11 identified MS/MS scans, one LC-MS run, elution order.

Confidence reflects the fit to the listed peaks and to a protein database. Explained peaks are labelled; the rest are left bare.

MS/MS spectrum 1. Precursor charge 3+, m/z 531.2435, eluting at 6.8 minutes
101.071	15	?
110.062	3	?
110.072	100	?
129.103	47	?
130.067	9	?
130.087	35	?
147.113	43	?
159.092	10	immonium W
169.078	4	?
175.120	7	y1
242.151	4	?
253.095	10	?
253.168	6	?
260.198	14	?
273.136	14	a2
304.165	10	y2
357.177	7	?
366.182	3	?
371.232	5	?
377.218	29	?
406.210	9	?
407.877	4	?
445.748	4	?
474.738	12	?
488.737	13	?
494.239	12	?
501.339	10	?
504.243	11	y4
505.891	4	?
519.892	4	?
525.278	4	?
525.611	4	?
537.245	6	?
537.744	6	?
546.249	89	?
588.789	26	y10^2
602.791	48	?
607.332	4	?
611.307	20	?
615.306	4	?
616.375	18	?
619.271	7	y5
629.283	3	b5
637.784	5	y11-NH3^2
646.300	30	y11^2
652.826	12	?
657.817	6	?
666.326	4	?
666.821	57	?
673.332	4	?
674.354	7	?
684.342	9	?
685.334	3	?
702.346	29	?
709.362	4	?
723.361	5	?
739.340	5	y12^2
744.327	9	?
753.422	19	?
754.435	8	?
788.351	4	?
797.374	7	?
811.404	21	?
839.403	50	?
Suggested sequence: NWDGRTDKDAEER - 0.90

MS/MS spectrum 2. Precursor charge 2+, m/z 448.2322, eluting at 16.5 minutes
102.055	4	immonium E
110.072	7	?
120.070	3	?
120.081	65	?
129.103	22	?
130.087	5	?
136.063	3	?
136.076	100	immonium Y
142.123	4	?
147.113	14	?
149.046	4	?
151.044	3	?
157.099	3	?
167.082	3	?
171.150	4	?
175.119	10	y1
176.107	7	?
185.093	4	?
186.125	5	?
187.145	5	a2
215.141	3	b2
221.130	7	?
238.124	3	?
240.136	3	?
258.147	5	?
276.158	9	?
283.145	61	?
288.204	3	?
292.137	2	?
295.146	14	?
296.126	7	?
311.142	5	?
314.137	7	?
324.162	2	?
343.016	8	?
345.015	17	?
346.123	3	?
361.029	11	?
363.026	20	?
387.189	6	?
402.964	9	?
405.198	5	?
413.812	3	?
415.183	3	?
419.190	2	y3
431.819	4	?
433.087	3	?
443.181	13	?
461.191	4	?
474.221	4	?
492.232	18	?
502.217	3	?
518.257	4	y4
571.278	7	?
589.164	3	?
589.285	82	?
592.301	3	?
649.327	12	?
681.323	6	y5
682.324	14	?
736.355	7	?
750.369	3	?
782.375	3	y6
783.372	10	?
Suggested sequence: LTYVEDR - 0.99

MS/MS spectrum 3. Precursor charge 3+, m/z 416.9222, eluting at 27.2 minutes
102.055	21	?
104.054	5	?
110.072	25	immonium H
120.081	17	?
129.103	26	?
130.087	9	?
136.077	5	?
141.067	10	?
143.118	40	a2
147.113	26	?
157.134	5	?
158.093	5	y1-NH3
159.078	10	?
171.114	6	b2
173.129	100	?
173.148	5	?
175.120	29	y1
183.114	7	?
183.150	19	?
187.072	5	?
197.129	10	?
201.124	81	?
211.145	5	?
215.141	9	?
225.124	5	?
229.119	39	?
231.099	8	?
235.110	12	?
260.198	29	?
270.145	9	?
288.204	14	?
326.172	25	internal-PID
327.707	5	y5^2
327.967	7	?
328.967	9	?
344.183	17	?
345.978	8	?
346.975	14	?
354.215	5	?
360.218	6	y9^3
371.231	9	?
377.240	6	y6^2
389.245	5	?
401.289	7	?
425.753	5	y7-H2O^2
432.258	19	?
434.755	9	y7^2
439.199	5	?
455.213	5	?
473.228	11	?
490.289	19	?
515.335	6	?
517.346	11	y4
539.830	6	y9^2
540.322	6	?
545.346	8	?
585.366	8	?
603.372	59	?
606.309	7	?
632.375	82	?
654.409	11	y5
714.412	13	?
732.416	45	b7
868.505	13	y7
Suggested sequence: GIPIDVHTLKR - 0.98

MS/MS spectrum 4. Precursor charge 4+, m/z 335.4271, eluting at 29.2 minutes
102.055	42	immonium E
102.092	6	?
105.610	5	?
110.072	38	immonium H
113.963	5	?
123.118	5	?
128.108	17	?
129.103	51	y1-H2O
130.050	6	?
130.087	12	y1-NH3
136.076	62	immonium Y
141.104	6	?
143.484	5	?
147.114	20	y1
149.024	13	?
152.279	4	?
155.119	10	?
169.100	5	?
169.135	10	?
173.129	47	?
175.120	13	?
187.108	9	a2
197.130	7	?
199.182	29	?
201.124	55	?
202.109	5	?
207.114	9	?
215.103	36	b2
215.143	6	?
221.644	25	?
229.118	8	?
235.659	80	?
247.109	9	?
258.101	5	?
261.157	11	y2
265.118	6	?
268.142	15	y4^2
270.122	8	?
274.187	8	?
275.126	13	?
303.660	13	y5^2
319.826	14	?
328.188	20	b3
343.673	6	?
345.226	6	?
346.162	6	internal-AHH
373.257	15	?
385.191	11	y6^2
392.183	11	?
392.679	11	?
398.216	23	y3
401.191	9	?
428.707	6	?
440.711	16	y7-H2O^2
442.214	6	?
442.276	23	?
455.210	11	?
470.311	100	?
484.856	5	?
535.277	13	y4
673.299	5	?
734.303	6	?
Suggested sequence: VDLLEYAHHNK - 0.99

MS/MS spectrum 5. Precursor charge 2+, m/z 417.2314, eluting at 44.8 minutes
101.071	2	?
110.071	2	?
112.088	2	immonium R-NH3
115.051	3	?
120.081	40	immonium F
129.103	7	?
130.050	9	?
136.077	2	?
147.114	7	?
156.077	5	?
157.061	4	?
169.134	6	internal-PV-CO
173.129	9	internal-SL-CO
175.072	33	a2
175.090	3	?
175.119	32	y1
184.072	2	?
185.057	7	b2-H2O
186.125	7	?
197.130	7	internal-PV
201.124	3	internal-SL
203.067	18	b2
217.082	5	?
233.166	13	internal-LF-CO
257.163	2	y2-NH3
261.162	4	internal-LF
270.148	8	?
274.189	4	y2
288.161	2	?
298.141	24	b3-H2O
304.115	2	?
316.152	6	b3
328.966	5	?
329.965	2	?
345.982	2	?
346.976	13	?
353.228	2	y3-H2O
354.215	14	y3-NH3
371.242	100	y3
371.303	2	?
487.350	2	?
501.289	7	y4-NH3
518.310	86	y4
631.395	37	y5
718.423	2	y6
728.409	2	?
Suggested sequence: DSLFPVR - 0.99

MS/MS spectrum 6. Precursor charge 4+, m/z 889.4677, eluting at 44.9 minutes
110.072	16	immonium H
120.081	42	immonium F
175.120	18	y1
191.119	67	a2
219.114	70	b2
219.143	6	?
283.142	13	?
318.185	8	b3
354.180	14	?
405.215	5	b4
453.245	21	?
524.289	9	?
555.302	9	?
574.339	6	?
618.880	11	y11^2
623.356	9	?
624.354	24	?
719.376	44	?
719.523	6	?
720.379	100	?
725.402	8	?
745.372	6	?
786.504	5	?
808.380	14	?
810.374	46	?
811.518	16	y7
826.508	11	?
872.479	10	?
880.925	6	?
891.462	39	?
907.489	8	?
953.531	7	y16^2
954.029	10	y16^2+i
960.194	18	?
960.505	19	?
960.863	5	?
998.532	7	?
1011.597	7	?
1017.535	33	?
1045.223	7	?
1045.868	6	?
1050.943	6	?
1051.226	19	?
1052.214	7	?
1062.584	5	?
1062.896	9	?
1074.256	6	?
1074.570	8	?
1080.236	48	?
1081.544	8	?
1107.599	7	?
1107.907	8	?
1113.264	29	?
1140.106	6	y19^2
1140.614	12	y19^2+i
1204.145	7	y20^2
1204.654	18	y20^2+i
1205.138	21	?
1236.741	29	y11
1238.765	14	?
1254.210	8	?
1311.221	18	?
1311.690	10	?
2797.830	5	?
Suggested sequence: AFVSTGDGTVNVKEEDYLQQHPEAKPVIVIDR - 0.90

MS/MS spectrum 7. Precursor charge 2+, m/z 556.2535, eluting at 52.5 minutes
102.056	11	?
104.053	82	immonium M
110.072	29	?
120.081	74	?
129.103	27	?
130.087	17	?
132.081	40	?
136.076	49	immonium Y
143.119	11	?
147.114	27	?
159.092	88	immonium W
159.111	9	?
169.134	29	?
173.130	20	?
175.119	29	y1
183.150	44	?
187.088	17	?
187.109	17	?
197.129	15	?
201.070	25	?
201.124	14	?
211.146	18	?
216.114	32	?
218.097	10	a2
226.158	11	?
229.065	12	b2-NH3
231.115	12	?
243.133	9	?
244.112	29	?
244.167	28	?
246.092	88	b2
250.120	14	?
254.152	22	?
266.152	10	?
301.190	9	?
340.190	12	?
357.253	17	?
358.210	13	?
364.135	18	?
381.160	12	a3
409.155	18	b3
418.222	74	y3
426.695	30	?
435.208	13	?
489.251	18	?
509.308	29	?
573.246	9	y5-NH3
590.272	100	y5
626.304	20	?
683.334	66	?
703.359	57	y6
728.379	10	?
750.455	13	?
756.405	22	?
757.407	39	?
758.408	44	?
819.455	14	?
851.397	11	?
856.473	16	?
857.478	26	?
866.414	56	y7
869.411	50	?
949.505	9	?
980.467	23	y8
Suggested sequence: MNYLGDWGR - 0.99

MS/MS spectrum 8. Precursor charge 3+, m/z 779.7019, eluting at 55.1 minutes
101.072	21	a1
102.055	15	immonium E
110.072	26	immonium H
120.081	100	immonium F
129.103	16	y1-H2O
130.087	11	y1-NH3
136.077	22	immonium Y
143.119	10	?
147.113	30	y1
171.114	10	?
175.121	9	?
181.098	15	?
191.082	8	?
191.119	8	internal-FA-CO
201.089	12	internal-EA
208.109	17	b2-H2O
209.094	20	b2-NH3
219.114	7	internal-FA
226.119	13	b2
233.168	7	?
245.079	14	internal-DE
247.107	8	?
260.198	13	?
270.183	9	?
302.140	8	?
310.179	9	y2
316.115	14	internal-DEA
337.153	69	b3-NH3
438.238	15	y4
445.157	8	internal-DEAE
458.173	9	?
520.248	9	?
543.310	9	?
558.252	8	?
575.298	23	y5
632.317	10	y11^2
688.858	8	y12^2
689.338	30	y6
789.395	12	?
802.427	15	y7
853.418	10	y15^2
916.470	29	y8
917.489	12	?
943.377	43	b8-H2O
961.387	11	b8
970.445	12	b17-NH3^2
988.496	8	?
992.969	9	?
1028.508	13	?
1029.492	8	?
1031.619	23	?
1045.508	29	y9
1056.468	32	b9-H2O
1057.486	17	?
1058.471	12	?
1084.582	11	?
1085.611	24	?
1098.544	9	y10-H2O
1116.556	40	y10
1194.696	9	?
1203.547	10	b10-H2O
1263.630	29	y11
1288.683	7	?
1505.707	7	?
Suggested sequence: QPQYDEAELFAENINHGAYK - 0.99

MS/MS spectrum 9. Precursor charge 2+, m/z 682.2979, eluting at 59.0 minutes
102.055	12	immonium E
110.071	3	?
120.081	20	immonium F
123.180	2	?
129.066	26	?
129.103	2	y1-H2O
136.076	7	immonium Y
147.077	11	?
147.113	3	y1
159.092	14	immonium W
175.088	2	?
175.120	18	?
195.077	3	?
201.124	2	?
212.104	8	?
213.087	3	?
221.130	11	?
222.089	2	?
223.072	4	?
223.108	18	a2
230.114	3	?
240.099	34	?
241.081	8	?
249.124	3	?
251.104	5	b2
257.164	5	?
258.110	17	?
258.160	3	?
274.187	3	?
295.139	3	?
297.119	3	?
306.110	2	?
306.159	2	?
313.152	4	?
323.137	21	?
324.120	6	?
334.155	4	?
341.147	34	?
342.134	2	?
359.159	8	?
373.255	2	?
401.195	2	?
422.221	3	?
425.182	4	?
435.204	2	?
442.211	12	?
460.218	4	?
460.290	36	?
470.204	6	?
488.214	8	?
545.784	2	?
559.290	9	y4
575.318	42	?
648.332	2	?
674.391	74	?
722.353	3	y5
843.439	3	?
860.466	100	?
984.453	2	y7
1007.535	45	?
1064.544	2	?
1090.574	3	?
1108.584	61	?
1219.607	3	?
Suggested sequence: SYEFDYPWEK - 0.90

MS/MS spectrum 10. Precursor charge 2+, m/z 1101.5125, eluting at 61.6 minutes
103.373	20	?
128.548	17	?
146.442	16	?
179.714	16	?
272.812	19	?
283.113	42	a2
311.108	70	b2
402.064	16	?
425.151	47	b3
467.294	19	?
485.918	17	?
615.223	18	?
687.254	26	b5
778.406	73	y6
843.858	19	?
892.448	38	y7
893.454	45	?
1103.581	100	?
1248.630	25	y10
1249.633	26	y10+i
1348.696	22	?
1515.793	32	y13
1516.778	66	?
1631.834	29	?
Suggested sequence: M[+15.9949]YNFDPAVENINPEYLEK - 0.90

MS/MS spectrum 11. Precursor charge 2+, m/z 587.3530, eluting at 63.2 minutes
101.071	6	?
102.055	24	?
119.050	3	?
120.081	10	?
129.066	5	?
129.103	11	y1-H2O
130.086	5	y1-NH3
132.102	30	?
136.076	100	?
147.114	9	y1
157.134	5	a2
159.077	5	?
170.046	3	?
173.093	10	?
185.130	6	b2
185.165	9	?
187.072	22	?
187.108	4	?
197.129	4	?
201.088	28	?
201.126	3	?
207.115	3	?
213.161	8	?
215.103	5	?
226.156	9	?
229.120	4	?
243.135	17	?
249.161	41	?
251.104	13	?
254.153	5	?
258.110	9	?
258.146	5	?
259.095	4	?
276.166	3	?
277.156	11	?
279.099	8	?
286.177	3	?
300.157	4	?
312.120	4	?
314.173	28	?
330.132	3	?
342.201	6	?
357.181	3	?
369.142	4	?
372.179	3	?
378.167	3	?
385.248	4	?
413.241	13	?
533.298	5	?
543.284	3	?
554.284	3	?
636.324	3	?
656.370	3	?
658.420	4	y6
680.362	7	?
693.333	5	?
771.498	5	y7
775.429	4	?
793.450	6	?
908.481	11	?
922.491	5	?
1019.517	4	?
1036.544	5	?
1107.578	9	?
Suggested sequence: IAAM[+15.9949]IDILGIK - 0.90

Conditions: The biological material was derived from Saccharomyces cerevisiae. Percoll-gradient purified mitochondria from YPGlyA-grown cells, guanidine lysis, acetone precipitation, tryptic digestion; Evosep One with Orbitrap Exploris 480, DDA positive mode; searches include phosphoadenosine (HKSTY) and phosphorylation variable modifications. Sample conditions: material: mitochondria; genotype: wild type; method: Orbitrap Exploris 480, DDA positive mode. The proteins were cleaved with trypsin. Fragmentation method: HCD.